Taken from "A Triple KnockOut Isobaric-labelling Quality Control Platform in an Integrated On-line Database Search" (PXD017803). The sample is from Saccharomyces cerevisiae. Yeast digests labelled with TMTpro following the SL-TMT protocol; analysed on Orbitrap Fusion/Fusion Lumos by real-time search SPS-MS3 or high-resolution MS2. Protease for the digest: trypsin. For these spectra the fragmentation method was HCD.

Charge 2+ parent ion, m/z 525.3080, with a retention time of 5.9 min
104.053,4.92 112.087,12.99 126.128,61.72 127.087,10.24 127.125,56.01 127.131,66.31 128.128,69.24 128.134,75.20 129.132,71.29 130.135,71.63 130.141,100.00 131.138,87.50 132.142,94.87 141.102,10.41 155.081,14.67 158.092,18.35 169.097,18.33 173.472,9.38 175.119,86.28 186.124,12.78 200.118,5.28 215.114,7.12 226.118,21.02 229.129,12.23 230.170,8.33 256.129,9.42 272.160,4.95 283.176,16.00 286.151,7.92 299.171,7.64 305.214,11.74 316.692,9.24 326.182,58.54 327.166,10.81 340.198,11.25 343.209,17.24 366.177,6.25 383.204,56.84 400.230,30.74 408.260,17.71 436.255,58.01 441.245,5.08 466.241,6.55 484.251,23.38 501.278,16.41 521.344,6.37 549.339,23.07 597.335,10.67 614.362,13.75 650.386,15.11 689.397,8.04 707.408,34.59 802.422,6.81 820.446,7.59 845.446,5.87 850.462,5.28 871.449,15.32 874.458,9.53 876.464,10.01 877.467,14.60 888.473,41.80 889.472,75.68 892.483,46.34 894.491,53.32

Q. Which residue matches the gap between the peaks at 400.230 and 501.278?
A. Observed 101.048, residue mass 101.048, matched to threonine (T).

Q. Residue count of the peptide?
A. Number of residues: 7.

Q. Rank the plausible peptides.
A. (itraq8)-MLTGPAR
Assignment confidence: very high, 99%

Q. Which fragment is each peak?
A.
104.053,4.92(immonium M) 112.087,12.99(immonium R-NH3) 126.128,61.72(?) 127.087,10.24(?) 127.125,56.01(?) 127.131,66.31(?) 128.128,69.24(?) 128.134,75.20(?) 129.132,71.29(?) 130.135,71.63(?) 130.141,100.00(?) 131.138,87.50(?) 132.142,94.87(?) 141.102,10.41(?) 155.081,14.67(?) 158.092,18.35(y(1)-NH3) 169.097,18.33(?) 173.472,9.38(?) 175.119,86.28(y(1)) 186.124,12.78(?) 200.118,5.28(?) 215.114,7.12(?) 226.118,21.02(internal GPA) 229.129,12.23(y(2)-NH3) 230.170,8.33(?) 256.129,9.42(internal TGP) 272.160,4.95(internal LTG) 283.176,16.00(?) 286.151,7.92(?) 299.171,7.64(y(6)-NH3++) 305.214,11.74(intact tag) 316.692,9.24(?) 326.182,58.54(y(3)-NH3) 327.166,10.81(internal TGPA) 340.198,11.25(?) 343.209,17.24(y(3)) 366.177,6.25(?) 383.204,56.84(y(4)-NH3) 400.230,30.74(y(4)) 408.260,17.71(a(1)) 436.255,58.01(b(1)) 441.245,5.08(?) 466.241,6.55(?) 484.251,23.38(y(5)-NH3) 501.278,16.41(y(5)) 521.344,6.37(a(2)) 549.339,23.07(b(2)) 597.335,10.67(y(6)-NH3) 614.362,13.75(y(6)) 650.386,15.11(b(3)) 689.397,8.04(b(4)-H2O) 707.408,34.59(b(4)) 802.422,6.81(?) 820.446,7.59(?) 845.446,5.87(?) 850.462,5.28(?) 871.449,15.32(?) 874.458,9.53(?) 876.464,10.01(?) 877.467,14.60(?) 888.473,41.80(?) 889.472,75.68(?) 892.483,46.34(?) 894.491,53.32(?)

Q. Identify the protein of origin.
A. Protein SNQ2 (SNQ2, P32568), residues 51 to 57.